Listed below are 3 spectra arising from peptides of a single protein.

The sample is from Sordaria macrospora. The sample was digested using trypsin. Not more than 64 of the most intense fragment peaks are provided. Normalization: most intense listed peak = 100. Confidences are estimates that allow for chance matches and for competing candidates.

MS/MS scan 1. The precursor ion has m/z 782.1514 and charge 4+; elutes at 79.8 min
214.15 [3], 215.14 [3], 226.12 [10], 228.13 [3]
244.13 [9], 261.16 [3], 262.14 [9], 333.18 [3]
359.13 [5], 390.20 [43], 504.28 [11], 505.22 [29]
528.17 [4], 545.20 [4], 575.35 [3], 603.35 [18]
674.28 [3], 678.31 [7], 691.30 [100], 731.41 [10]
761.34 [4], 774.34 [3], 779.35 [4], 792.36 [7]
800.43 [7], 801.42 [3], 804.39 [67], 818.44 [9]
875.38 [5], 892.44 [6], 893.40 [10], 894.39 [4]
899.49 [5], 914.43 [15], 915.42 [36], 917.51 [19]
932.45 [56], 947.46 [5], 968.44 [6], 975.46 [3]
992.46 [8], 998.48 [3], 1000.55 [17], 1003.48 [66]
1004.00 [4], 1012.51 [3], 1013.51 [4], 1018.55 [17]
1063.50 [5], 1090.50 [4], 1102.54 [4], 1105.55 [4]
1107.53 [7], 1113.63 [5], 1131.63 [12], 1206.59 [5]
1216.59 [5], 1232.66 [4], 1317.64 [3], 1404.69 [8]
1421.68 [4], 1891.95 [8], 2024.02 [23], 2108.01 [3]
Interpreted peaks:
- 262.14: y2 +DK
- 333.18: y3 +A
- 390.20: y4 +G
- 505.22: y5 +D
- 691.30: y6 +W
- 804.39: y7 +I
- 932.45: y8 +Q
- 1003.48: y9 +A
- 1102.54: y10 +V
- 1216.59: y11 +N
- 1317.64: y12 +T
- 947.46: y17²⁺
- 2108.01: y19 +IT
- 244.13: b2 +DK
- 504.28: b4 +FL
- 603.35: b5 +V
- 731.41: b6 +Q
- 818.44: b7 +S
- 917.51: b8 +V
- 1018.55: b9 +T
- 1131.63: b10 +I
- 1232.66: b11 +T
- 2024.02: b18
- 1012.51: b18²⁺
- 674.28: y6-NH3
- 914.43: y8-H2O
- 915.42: y8-NH3
- 226.12: b2-H2O
- 800.43: b7-H2O
- 801.42: b7-NH3
- 899.49: b8-H2O
- 1000.55: b9-H2O
- 1113.63: b10-H2O
- 1891.95: b17-H2O
- 1004.00: b18-NH3²⁺
- 575.35: a5
- 215.14: int(TI)
- 228.13: int(VQ)
- 261.16: int(FL)
Match: DKFLVQSVTITGDKEFTNVAQIWDGADK
Certainty: 0.99

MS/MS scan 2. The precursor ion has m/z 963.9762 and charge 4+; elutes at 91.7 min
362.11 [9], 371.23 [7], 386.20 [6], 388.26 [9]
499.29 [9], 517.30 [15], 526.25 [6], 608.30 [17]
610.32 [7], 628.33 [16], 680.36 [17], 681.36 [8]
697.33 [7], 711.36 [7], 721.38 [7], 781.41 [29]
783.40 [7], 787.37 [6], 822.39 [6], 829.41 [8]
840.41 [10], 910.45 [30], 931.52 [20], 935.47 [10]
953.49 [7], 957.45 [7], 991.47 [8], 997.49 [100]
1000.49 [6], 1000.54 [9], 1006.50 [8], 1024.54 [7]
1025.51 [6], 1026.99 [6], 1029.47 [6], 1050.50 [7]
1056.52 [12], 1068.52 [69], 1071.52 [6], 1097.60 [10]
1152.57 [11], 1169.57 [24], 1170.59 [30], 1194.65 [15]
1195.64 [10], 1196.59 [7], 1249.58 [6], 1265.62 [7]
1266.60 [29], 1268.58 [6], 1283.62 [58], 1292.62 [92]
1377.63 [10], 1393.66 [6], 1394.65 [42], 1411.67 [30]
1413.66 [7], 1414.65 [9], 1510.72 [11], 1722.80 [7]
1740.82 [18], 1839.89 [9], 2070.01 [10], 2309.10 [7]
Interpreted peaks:
- 388.26: y3 +QLK
- 517.30: y4 +E
- 680.36: y5 +Y
- 781.41: y6 +T
- 910.45: y7 +E
- 997.49: y8 +S
- 1068.52: y9 +A
- 1169.57: y10 +T
- 1283.62: y11 +N
- 1411.67: y12 +Q
- 1510.72: y13 +V
- 371.23: b3 +EIK
- 499.29: b4 +Q
- 628.33: b5 +E
- 840.41: b7 +PD
- 953.49: b8 +L
- 1024.54: b9 +A
- 2070.01: b19
- 1050.50: y9-H2O
- 526.25: y9-NH3²⁺
- 1266.60: y11-NH3
- 1393.66: y12-H2O
- 1394.65: y12-NH3
- 697.33: y12-H2O²⁺
- 610.32: b5-H2O
- 822.39: b7-H2O
- 935.47: b8-H2O
- 1740.82: b15-NH3
- 1839.89: b16-NH3
- 991.47: b18-NH3²⁺
- 1026.99: b19-NH3²⁺
- 386.20: int(KQE)
Match: EIKQEPDLAENFQNTVAAAATTVQNTASETYEQLK
Certainty: 0.99

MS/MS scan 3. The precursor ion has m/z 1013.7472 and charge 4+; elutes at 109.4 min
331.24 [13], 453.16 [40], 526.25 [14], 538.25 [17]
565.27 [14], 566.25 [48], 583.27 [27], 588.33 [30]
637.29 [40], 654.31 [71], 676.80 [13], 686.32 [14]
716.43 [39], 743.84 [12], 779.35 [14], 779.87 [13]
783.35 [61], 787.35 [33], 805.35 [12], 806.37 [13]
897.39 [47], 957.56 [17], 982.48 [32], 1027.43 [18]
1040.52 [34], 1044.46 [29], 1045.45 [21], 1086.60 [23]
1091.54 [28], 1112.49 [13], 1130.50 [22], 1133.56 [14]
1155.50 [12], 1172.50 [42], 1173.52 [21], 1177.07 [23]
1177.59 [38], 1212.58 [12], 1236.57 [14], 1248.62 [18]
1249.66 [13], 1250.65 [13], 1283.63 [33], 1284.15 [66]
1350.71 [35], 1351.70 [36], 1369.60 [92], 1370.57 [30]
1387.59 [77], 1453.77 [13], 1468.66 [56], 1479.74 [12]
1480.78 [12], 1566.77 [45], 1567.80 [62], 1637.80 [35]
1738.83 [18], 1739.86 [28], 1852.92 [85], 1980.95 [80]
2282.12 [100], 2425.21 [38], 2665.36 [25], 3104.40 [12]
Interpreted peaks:
- 331.24: y3 +LAK
- 588.33: y5 +EQ
- 716.43: y6 +K
- 957.56: y8 +QL
- 1086.60: y9 +E
- 1249.66: y10 +Y
- 1350.71: y11 +T
- 1479.74: y12 +E
- 1566.77: y13 +S
- 1637.80: y14 +A
- 1738.83: y15 +T
- 1852.92: y16 +N
- 1980.95: y17 +Q
- 1040.52: y18²⁺ +V
- 2282.12: y20 +TT
- 1177.07: y21²⁺ +A
- 1212.58: y22²⁺ +A
- 1283.63: y24²⁺ +AA
- 2665.36: y25 +V
- 1133.56: y31³⁺
- 583.27: b5
- 654.31: b6 +A
- 783.35: b7 +E
- 897.39: b8 +N
- 1044.46: b9 +F
- 1172.50: b10 +Q
- 1387.59: b12 +NT
- 982.48: y17-NH3²⁺
- 453.16: b4-NH3
- 565.27: b5-H2O
- 566.25: b5-NH3
- 637.29: b6-NH3
- 1027.43: b9-NH3
- 1155.50: b10-NH3
- 1369.60: b12-H2O
- 1370.57: b12-NH3
- 1468.66: b13-H2O
- 526.25: int(PDLAE)
Match: QEPDLAENFQNTVAAAATTVQNTASETYEQLKEQLAK
Certainty: 0.99

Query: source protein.
MSP domain-containing protein (SMACR_05523, A0A8S9A087).

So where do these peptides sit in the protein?
DKFLVQSVTITGDKEFTNVAQIWDGADK (82-109), EIKQEPDLAENFQNTVAAAATTVQNTASETYEQLK (168-202), QEPDLAENFQNTVAAAATTVQNTASETYEQLKEQLAK (171-207).

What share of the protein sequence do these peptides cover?
In residues: 68 of 279, or 24%.